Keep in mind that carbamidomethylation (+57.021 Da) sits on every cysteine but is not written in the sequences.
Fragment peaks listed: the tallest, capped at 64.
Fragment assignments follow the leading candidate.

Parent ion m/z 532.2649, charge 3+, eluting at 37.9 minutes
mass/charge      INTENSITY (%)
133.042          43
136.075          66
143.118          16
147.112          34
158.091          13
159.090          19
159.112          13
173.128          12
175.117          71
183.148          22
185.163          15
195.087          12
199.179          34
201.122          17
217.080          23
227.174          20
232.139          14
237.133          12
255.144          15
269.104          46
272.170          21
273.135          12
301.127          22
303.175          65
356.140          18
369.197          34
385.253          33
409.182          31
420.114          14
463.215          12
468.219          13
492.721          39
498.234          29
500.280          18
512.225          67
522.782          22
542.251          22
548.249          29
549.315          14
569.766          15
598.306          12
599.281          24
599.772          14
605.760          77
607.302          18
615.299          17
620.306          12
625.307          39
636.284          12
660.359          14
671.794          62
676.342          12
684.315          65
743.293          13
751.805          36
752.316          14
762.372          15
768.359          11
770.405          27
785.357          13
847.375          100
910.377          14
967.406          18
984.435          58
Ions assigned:
605.760: b9²⁺
175.117: y1
136.075: Y immonium
385.253: y3
548.249: b8²⁺
272.170: y2
500.280: y4
615.299: y5
762.372: y6
255.144: y2-NH3
158.091: y1-NH3
463.215: y7²⁺
Leading candidate: RRNENYFDDIPR (prob. 99%)
Calculated mass: 1593.7648 Da | Precursor mass error: +5.1 ppm | Share of listed intensity explained: 22% | Bond coverage: 7 of 11 | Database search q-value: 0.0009 | Source protein: Ankyrin repeat and sterile alpha motif domain-containing protein 1B (Anks1b, Q8BIZ1) | Protein positions: 1001-1012 | Measured neutral mass: 1593.773 Da | Order taken from the database: R1-N5

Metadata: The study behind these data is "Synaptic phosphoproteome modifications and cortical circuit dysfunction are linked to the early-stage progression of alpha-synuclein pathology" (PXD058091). Taxonomy: Mus musculus. Proteolytic enzyme: trypsin. Spectra from Orbitrap Fusion Lumos, fragmentation method HCD.